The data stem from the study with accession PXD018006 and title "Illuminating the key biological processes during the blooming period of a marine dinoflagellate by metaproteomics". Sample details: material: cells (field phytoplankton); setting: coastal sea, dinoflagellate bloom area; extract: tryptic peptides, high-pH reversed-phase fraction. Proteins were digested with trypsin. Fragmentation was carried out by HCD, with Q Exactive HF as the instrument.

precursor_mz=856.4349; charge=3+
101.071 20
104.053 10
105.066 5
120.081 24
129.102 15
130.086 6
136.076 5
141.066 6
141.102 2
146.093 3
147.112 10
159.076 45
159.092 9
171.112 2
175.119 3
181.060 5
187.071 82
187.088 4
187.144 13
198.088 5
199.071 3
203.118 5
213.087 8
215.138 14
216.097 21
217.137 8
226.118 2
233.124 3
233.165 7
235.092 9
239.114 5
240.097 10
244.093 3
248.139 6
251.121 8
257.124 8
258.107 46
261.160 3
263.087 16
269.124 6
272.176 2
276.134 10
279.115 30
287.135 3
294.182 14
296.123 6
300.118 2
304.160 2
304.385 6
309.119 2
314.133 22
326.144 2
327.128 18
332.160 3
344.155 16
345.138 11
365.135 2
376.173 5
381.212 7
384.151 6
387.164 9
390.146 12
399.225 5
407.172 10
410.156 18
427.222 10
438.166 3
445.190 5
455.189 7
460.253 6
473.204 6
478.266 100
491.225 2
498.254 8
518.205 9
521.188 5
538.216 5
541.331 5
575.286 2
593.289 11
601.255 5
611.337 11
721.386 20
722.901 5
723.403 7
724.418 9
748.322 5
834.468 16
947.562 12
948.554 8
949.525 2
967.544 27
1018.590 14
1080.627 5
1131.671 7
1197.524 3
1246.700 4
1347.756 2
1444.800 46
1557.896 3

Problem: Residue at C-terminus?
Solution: K = lysine.

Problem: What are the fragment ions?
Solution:
y1 +K: 147.112
y2 +F: 294.182
y3 +S: 381.212
y4 +P: 478.266
y5 +D: 593.289
y6 +K: 721.386
y7 +L: 834.468
y8 +L: 947.562
y9 +A: 1018.590
y10 +I: 1131.671
y11 +D: 1246.700
y12 +T: 1347.756
y13 +P: 1444.800
y13++: 722.901
y14 +L: 1557.896
b2 +DA: 187.071
b3 +A: 258.107
b4 +S: 345.138
b5 +Q: 473.204
b6 +Q: 601.255
b7 +F: 748.322
y1-H2O: 129.102
y1-NH3: 130.086
y4-H2O: 460.253
y5-H2O: 575.286
b3-H2O: 240.097
b4-H2O: 327.128
b5-H2O: 455.189
a2: 159.076
int. SQ-H2O: 198.088
int. DP: 213.087
int. SQ: 216.097
int. MM-CO: 235.092
int. QF-CO: 248.139
int. FM-CO: 251.121
int. QQ: 257.124
int. MM: 263.087
int. ASQ-H2O: 269.124
int. QF: 276.134
int. FM: 279.115
int. ASQ: 287.135
int. PTD-H2O: 296.123
int. DPS: 300.118
int. PTD: 314.133
int. SQQ-H2O: 326.144
int. PSF: 332.160
int. SQQ: 344.155
int. MML: 376.173
int. QFM: 407.172
int. FMM: 410.156
int. SQQF: 491.225
int. PTDIA: 498.254
int. QFMM: 538.216
int. PTDIAL: 611.337
imm. Q: 101.071
imm. M: 104.053
imm. F: 120.081
y13++ iso1: 723.403

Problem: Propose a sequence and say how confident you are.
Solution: DAASQQFMMLPTDIALLKDPSFK [confident, 99%]

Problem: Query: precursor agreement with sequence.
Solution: The theoretical value, m/z 856.4343, yields a relative error of +0.7 ppm.

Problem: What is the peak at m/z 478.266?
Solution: m/z 478.266 is identified as y4, representing the last 4 residues (PSFK), charge 1+.